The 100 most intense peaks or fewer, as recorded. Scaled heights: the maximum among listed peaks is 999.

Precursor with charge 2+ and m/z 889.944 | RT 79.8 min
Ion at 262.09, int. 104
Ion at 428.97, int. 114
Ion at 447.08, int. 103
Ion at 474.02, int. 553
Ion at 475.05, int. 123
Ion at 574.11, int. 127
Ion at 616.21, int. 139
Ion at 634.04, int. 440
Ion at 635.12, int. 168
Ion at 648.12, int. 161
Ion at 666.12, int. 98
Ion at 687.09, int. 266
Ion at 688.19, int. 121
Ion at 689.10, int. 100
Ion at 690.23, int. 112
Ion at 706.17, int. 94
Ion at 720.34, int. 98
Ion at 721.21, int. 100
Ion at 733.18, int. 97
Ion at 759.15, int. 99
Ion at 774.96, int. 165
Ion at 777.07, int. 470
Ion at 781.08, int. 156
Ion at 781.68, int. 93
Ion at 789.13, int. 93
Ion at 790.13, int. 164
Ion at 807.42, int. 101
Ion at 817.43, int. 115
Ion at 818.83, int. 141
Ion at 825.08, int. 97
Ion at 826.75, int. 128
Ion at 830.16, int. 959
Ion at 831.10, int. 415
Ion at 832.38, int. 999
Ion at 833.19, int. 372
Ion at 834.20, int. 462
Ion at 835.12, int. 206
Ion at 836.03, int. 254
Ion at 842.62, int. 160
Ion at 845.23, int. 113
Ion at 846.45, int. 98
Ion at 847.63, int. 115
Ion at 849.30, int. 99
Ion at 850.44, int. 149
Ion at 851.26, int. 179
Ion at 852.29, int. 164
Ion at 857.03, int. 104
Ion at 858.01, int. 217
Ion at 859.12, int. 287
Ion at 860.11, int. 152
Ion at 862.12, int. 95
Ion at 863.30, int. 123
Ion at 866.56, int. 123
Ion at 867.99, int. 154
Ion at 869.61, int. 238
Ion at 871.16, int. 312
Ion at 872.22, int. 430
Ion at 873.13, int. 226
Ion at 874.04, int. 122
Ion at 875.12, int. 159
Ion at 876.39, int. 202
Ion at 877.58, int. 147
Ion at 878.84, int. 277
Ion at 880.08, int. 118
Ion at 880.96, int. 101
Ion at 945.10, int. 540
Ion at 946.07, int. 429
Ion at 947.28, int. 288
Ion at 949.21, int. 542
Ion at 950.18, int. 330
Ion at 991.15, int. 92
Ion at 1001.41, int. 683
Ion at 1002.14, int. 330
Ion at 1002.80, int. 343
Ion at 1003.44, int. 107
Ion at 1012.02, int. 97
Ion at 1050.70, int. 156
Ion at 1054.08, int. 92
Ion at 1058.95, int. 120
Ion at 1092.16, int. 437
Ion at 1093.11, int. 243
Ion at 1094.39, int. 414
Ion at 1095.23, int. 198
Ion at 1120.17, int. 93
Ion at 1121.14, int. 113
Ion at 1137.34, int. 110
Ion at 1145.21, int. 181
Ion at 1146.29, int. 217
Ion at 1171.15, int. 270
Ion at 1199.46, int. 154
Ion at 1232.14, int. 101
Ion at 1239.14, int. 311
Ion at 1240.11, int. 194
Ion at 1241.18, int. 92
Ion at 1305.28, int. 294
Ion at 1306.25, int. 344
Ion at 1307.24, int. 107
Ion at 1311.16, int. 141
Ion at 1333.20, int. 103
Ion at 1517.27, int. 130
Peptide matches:
1. ILIEAFFDPVC[Carbamidomethyl]PDSR	0.99
PTMs: carbamidomethylation on C11
Elemental formula: C81H123N19O24S
Precursor neutral mass: 1777.873 Da
Residues the ladder does not order: I3-A5, P12-R15
Marked peaks: [(830.16, "y7"), (474.02, "y4"), (949.21, "b8"), (945.10, "y8"), (777.07, "y13 2+"), (834.20, "b7"), (634.04, "y5"), (1092.16, "y9"), (831.10, "y7 13C"), (950.18, "b8 13C"), (1239.14, "y10"), (687.09, "b6"), (1093.11, "y9 13C"), (835.12, "b7 13C"), (1240.11, "y10 13C"), (635.12, "y5 13C"), (475.05, "y4 13C"), (688.19, "b6 13C"), (733.18, "y6")]

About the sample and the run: The peptides come from proteins digested with trypsin. The fragmentation method was CID. Fragment tolerance: 0.5 m/z.